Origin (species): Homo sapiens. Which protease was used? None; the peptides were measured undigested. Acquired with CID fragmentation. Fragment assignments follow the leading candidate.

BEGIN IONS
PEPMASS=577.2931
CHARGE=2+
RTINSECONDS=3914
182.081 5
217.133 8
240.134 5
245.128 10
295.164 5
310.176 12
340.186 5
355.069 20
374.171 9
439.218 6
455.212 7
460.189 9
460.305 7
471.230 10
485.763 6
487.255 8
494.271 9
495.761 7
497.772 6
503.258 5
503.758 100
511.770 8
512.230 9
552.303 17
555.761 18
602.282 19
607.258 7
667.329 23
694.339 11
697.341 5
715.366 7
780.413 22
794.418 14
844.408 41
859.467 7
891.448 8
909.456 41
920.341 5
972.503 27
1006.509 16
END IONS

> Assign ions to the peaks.
- y1, 182.081
- y2, 310.176
- y3, 439.218
- y4, 552.303
- y5, 667.329
- y6, 780.413
- y7, 909.456
- y8, 1006.509
- y8^2, 503.758
- b2, 245.128
- b3, 374.171
- b4, 487.255
- b5, 602.282
- b6, 715.366
- b7, 844.408
- b8, 972.503
- y7-H2O, 891.448
- a2, 217.133
- internal-PEI, 340.186
- internal-PEID, 455.212
- internal-PEIDLE, 697.341

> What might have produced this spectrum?
* FPEIDLEKY (99%)

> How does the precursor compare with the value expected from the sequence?
Error in ppm: +1.2 (calculated m/z 577.2924).

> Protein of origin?
Dihydrofolate reductase (DHFR, P00374), residues 149 to 157.

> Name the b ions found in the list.
b2, b3, b4, b5, b6, b7 and b8.